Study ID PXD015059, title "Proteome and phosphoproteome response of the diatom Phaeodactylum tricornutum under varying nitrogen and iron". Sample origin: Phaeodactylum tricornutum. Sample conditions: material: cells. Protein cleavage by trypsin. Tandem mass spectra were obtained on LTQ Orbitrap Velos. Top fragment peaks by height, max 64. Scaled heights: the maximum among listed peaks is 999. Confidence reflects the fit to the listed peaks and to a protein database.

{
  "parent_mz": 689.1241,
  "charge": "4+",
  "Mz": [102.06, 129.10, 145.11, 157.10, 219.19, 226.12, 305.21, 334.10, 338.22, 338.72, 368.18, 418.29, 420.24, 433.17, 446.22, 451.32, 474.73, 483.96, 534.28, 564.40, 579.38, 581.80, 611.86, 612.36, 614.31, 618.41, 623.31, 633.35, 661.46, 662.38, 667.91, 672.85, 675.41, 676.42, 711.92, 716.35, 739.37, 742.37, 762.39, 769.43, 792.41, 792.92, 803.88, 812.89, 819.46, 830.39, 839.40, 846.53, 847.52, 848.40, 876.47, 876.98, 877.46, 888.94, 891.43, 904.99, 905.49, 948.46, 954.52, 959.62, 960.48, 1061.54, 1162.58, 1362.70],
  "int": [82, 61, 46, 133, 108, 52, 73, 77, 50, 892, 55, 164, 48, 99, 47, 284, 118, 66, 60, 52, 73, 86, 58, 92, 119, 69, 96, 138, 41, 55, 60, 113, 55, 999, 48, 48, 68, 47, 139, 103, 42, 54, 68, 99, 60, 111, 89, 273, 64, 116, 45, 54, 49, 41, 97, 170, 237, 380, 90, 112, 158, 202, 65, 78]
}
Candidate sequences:
#1 [+304.2054]-DGGVEEGLTTVDM[+15.9949]AVIGLPQK[+304.2054]	0.99
PTMs: an iTRAQ 8-plex tag on the N-terminus, oxidation on M13 and an iTRAQ 8-plex tag on K21 | Formula: C105[13C]14H201N29[15N]2O40S | Error: -3.8 ppm | Matched intensity: 56% | Backbone bonds with an ion: 14 of 20 | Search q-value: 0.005 | Measured neutral mass: 2752.467 Da | Termini: one end was not made by the enzyme
Annotation:
102.06 → immonium E
129.10 → int. GV-CO
157.10 → int. GV
226.12 → int. PQ
305.21 → intact tag
334.10 → int. DM[+15.9949]A
338.72 → y3²⁺
420.24 → b1
433.17 → int. VDM[+15.9949]A
451.32 → y1
534.28 → b3
579.38 → y2
633.35 → b4
676.42 → y3
762.39 → b5
846.53 → y5
891.43 → b6
948.46 → b7
959.62 → y6
1061.54 → b8
1162.58 → b9
1362.70 → b11